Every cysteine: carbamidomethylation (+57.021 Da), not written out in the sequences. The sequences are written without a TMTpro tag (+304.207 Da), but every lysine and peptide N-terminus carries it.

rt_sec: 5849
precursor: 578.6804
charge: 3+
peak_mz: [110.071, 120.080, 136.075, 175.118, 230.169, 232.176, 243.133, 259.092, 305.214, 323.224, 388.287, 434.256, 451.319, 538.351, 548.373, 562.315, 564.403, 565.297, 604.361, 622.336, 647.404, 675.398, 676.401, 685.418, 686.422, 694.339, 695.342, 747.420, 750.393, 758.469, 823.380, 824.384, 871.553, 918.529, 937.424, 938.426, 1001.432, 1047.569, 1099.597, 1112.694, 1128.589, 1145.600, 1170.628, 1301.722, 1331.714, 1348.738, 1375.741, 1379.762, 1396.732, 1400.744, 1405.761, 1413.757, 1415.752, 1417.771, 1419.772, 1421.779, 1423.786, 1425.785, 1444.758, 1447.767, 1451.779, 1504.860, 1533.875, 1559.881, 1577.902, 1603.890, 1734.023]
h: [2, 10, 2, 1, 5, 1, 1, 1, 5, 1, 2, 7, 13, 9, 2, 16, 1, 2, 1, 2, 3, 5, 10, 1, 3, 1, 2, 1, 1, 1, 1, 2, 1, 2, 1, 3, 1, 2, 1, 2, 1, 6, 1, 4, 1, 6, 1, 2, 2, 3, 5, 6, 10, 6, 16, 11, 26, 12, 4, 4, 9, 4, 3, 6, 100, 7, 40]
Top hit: no confident match
Precursor neutral mass: 1733.019 Da

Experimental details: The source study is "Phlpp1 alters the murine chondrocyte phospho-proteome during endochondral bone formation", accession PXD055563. Sample species: Mus musculus. Sample conditions: material: chondrocytes; extract: total protein (unenriched); fraction: 12. The proteins had been digested by trypsin. Acquired on Orbitrap Fusion Lumos.